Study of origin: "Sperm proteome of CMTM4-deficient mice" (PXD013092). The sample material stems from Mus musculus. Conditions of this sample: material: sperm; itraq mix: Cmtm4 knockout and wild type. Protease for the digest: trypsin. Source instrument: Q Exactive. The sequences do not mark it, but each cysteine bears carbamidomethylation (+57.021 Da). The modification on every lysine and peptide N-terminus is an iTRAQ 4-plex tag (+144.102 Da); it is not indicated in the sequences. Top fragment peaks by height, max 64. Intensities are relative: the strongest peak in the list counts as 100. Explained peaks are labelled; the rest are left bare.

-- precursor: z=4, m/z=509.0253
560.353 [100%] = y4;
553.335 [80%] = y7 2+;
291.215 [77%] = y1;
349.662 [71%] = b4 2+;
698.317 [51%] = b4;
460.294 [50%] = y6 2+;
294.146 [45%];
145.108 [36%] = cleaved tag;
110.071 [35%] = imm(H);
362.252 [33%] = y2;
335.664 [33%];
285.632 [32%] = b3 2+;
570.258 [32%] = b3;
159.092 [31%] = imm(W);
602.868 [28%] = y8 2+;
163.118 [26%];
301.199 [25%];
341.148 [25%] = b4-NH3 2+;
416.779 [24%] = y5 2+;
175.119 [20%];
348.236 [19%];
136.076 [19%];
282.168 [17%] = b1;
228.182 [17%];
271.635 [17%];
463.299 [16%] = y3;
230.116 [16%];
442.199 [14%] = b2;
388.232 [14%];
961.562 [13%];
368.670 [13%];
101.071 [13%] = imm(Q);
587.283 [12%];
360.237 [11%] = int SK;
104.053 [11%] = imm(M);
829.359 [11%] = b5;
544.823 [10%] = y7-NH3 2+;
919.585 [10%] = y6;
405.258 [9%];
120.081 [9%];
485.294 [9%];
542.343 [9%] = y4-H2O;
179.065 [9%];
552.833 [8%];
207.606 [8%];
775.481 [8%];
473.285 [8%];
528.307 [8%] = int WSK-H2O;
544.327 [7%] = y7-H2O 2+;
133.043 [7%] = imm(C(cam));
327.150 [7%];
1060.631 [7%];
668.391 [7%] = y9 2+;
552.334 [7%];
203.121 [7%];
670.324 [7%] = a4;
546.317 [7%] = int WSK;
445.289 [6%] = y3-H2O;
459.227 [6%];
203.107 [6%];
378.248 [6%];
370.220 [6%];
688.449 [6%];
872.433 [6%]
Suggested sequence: HCQQMVWSKPTAK (prob. 0.99)
Theoretical neutral mass: 2032.0712 Da; Mass error: +0.4 ppm; Bonds covered: 12 of 12; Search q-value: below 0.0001; Protein match: Prosaposin (Psap, Q61207); Species: Mus musculus